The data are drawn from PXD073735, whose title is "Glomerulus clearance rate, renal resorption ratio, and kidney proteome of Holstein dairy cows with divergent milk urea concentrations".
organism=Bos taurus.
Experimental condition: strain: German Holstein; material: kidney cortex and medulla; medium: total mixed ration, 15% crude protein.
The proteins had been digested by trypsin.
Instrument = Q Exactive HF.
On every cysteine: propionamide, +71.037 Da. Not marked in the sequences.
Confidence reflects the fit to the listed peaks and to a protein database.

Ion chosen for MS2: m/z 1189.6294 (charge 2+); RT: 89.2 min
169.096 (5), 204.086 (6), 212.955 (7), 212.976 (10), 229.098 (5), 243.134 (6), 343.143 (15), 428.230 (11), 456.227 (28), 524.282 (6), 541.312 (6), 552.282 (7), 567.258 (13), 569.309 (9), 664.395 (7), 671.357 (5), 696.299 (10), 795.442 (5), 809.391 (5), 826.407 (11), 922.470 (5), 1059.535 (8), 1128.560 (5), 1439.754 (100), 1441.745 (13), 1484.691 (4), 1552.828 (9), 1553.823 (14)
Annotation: 229.098 [internal PM], 243.134 [b2], 343.143 [internal PMN], 456.227 [internal PMNL], 569.309 [internal PMNLI], 664.395 [y6], 696.299 [b6-17], 795.442 [y7], 809.391 [b7-17], 826.407 [b7], 922.470 [b8-17], 1059.535 [y19-18^2], 1439.754 [y13], 1552.828 [y14], 1553.823 [y14 13C]
Putative peptide: LEQPMNLIPFVETAMGLLSFK
Certainty: fairly confident
Runners-up: none close
PTMs: none; Precursor neutral mass: 2377.244 Da; Stretches of unproven order: L1-E2, Q3-L7, P9-A14, G16-K21